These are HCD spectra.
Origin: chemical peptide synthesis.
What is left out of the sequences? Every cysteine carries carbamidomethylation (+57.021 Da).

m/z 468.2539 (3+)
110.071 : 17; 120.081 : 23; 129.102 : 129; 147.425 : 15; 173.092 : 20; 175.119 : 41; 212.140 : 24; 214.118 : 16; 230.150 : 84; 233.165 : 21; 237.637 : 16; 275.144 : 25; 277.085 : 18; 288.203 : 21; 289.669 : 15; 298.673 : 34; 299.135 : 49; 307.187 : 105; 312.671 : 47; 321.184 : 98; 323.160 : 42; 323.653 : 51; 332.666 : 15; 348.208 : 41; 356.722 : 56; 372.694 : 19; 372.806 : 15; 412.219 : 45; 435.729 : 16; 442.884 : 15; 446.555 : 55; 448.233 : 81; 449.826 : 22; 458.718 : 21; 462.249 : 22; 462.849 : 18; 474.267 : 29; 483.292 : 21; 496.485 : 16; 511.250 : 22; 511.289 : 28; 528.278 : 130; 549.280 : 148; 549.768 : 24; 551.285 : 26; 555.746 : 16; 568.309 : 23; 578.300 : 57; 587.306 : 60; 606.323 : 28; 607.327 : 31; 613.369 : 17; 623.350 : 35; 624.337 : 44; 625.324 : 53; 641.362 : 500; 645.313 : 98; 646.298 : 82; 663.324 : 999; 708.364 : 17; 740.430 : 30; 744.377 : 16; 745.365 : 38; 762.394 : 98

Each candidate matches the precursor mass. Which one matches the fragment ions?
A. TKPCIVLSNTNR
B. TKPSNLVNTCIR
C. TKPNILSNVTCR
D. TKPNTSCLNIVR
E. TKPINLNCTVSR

B, sequence TKPSNLVNTCIR.

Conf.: 98%
Peak annotations: y5 (663.324); b6 (641.362); y4 (549.280); b5 (528.278); b6^2 (321.184); y5-H2O (645.313); y6 (762.394); b2 (230.150); y5-NH3 (646.298); y3 (448.233); y10^2 (587.306); y10-H2O^2 (578.300); y5-NH3^2 (323.653); internal PSN (299.135); b6-NH3^2 (312.671); internal PSNL (412.219); b6-NH3 (624.337); y5-H2O^2 (323.160); y1 (175.119); y6-NH3 (745.365); b6-H2O (623.350); b7 (740.430); internal PSNLV (511.289); y4^2 (275.144); b2-H2O (212.140); b10-NH3^2 (549.768); b5-NH3 (511.250); precursor-H2O^3 (462.249); y2 (288.203); y6-H2O^2 (372.694); a6 (613.369); internal VN (214.118); y6-H2O (744.377)